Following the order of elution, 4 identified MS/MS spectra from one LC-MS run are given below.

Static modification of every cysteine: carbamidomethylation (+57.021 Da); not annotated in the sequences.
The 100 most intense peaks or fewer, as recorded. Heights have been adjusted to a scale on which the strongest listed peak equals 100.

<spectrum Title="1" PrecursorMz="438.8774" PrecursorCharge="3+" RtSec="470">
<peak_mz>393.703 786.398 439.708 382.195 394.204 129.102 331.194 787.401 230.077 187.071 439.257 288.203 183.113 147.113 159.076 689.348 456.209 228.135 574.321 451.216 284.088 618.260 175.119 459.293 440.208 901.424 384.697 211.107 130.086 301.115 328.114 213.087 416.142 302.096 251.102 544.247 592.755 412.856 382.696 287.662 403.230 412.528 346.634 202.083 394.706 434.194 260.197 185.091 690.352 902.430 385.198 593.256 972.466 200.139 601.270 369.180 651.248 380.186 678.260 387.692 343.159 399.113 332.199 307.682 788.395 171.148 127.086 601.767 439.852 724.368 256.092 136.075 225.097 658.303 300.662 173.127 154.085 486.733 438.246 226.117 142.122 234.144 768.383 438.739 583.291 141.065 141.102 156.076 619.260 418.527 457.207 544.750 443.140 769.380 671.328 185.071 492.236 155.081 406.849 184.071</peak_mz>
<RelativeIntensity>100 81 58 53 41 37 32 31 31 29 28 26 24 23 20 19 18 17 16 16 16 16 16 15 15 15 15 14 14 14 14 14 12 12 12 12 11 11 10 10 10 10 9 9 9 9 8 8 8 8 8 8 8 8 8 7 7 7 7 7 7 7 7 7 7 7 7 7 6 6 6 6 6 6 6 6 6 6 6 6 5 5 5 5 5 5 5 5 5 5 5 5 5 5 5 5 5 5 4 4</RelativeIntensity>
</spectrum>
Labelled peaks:
mz,ion
129.102,y1-H2O+
130.086,y1-NH3+
147.113,y1+
159.076,int DA-CO
185.091,int PS
187.071,int DA
200.139,a2+
202.083,int ND-CO
211.107,b2-NH3+
213.087,int DP
228.135,b2+
230.077,int ND
234.144,y2+
287.662,y5++
301.115,int NDA
302.096,int DAD
328.114,int DPD
331.194,y3+
332.199,y3+ isotope
343.159,b3+
384.697,y7-H2O++
385.198,y7-H2O++ isotope
393.703,y7++
394.204,y7++ isotope
394.706,y7++ 2nd isotope
416.142,int NDAD
443.140,int DPDD
451.216,y8++
456.209,int PDDK
459.293,y4+
486.733,y9++
544.247,y10++
544.750,y10++ isotope
574.321,y5+
592.755,y11-NH3++
593.256,y11-NH3++ isotope
601.270,y11++
601.767,y11++ isotope
671.328,y6-H2O+
689.348,y6+
690.352,y6+ isotope
768.383,y7-H2O+
769.380,y7-H2O+ isotope
786.398,y7+
787.401,y7+ isotope
901.424,y8+
902.430,y8+ isotope
972.466,y9+
Top hit: LNDADPDDKPSK
Match confidence: near certain
Chemical formula: C54H87N15O23
Mass error: +0.3 ppm

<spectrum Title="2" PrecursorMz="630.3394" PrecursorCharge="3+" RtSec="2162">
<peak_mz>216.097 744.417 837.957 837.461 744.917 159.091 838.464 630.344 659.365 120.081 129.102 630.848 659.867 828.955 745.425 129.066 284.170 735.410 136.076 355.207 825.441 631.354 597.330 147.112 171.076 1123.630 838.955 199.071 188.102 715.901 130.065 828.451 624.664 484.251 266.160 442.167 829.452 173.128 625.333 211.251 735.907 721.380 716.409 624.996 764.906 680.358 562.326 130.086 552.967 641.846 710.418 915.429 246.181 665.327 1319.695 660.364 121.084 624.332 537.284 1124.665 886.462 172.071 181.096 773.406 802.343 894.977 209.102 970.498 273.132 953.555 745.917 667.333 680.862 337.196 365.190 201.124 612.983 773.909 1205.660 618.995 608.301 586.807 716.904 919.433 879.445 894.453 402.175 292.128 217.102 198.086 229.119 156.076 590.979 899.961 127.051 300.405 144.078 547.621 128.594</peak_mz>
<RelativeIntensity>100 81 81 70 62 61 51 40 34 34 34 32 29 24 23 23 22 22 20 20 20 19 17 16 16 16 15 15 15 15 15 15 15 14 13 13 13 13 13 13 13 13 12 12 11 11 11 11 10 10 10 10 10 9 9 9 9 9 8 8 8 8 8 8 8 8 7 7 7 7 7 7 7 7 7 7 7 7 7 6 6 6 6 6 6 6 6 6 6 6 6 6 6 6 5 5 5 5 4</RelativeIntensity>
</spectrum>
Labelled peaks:
mz,ion
129.102,y1-H2O+
130.086,y1-NH3+
147.112,y1+
159.091,immonium W
188.102,a2+
198.086,b2-H2O+
199.071,b2-NH3+
201.124,int DI-CO
209.102,int AH
216.097,b2+
217.102,b2+ isotope
229.119,int DI
266.160,y2-H2O+
284.170,y2+
337.196,y3-H2O+
355.207,y3+
365.190,int GIGH
402.175,b3+
442.167,b4-NH3+
484.251,y4+
562.326,y10++
597.330,y5+
624.332,precursor-H2O+++
624.664,precursor-NH3+++
624.996,precursor-NH3+++ isotope
625.333,precursor-NH3+++ 2nd isotope
659.365,y12++
659.867,y12++ isotope
660.364,y12++ 2nd isotope
710.418,y6+
715.901,y13++
716.409,y13++ isotope
716.904,y13++ 2nd isotope
735.410,y14-H2O++
735.907,y14-H2O++ isotope
744.417,y14++
744.917,y14++ isotope
745.425,y14++ 2nd isotope
825.441,y7+
828.451,y15-H2O++
828.955,y15-H2O++ isotope
829.452,y15-H2O++ 2nd isotope
837.461,y15++
837.957,y15++ isotope
838.464,y15++ 2nd isotope
919.433,b9-NH3+
1123.630,y10+
Top hit: TNWGIGHGIKDILEAHK
Match confidence: near certain
Chemical formula: C85H133N25O24
Mass error: +0.4 ppm

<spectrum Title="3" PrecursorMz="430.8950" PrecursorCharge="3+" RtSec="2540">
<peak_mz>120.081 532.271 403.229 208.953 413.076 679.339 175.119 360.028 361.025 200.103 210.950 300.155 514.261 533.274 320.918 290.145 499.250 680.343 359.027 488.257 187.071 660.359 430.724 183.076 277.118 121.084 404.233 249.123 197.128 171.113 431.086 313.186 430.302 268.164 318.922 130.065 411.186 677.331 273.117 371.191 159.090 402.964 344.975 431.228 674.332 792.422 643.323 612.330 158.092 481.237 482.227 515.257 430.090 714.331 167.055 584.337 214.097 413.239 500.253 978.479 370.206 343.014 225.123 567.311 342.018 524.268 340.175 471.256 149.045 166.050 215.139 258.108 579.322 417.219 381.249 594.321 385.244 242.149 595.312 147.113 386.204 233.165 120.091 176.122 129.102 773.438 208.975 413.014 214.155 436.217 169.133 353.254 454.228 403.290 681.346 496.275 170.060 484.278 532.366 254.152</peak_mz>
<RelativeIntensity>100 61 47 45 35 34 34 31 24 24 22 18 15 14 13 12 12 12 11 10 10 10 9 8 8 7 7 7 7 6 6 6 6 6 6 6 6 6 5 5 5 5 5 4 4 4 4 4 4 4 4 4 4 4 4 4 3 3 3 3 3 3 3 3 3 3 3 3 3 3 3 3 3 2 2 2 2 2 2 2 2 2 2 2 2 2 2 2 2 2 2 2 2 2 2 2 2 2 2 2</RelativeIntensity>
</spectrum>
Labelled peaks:
mz,ion
120.081,immonium F
121.084,immonium F isotope
158.092,y1-NH3+
171.113,int LG
175.119,y1+
176.122,y1+ isotope
183.076,b2-NH3+
187.071,int GE
200.103,b2+
214.155,int QL-CO
242.149,int QL
249.123,int FE-CO
273.117,y2-NH3+
277.118,int FE
290.145,y2+
300.155,int LGE
313.186,b3+
340.175,y5++
370.206,b4+
386.204,y3-NH3+
403.229,y3+
404.233,y3+ isotope
413.239,int LGEI
471.256,a5+
481.237,b5-H2O+
482.227,b5-NH3+
499.250,b5+
500.253,b5+ isotope
514.261,y4-H2O+
532.271,y4+
533.274,y4+ isotope
584.337,a6+
594.321,b6-H2O+
595.312,b6-NH3+
612.330,b6+
679.339,y5+
680.343,y5+ isotope
681.346,y5+ 2nd isotope
792.422,y6+
978.479,y8+
Top hit: AQLGEIFELDR
Match confidence: near certain
Chemical formula: C57H91N15O19
Mass error: +1.2 ppm
From protein: Photosystem II CP47 reaction center protein (psbB, P56777)
Location: 424-434

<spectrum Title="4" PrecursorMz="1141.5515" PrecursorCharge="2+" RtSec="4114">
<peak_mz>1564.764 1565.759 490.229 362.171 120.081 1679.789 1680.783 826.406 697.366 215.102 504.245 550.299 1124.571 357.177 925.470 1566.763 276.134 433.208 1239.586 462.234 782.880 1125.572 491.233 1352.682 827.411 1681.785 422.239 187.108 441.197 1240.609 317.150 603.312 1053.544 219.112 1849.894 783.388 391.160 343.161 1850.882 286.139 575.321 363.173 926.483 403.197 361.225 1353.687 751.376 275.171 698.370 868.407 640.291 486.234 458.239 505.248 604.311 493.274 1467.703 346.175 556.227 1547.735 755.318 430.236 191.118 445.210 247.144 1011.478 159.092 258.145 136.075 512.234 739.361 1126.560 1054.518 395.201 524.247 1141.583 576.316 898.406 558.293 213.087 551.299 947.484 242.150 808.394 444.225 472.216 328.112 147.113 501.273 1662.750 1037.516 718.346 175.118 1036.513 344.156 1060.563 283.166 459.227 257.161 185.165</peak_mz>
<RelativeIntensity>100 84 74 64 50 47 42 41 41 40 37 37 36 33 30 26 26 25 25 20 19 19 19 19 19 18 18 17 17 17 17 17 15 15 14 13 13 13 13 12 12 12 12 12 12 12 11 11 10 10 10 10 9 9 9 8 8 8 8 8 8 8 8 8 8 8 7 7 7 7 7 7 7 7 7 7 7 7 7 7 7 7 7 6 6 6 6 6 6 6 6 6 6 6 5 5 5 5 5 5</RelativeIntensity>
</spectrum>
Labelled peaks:
mz,ion
120.081,immonium F
147.113,y1+
187.108,a2+
191.118,int FA-CO
213.087,int DP
215.102,b2+
219.112,int FA
242.150,int AGI
247.144,int VF
257.161,y2-H2O+
258.145,y2-NH3+
275.171,y2+
276.134,int FQ
286.139,int GID
328.112,int DPD
344.156,b3-H2O+
357.177,int QVE
362.171,b3+
363.173,b3+ isotope
422.239,y3+
433.208,b4+
441.197,int IDPD
462.234,a5+
472.216,b5-H2O+
490.229,b5+
491.233,b5+ isotope
493.274,y4+
504.245,int QVEF
505.248,int QVEF isotope
512.234,int PDLDA
550.299,y5+
551.299,y5+ isotope
575.321,a6+
603.312,b6+
604.311,b6+ isotope
640.291,int PDLDAQ
697.366,y6+
698.370,y6+ isotope
718.346,b7+
782.880,y14++
783.388,y14++ isotope
808.394,y7-H2O+
826.406,y7+
827.411,y7+ isotope
925.470,y8+
1036.513,y9-NH3+
1037.516,y9-NH3+ isotope
1053.544,y9+
1124.571,y10+
1125.572,y10+ isotope
1239.586,y11+
1352.682,y12+
1353.687,y12+ isotope
1467.703,y13+
1547.735,y14-NH3+
1564.764,y14+
1565.759,y14+ isotope
1566.763,y14+ 2nd isotope
1662.750,y15-NH3+
1679.789,y15+
1680.783,y15+ isotope
1681.785,y15+ 2nd isotope
1849.894,y17+
1850.882,y17+ isotope
Top hit: DVFAGIDPDLDAQVEFGAFQK
Match confidence: near certain
Chemical formula: C104H152N24O34
Mass error: -0.8 ppm
From protein: Photosystem II CP47 reaction center protein (psbB, P56777)
Location: 477-497

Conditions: The sample originates from Arabidopsis thaliana. Digestion was done with trypsin. Measured on Q Exactive (HCD).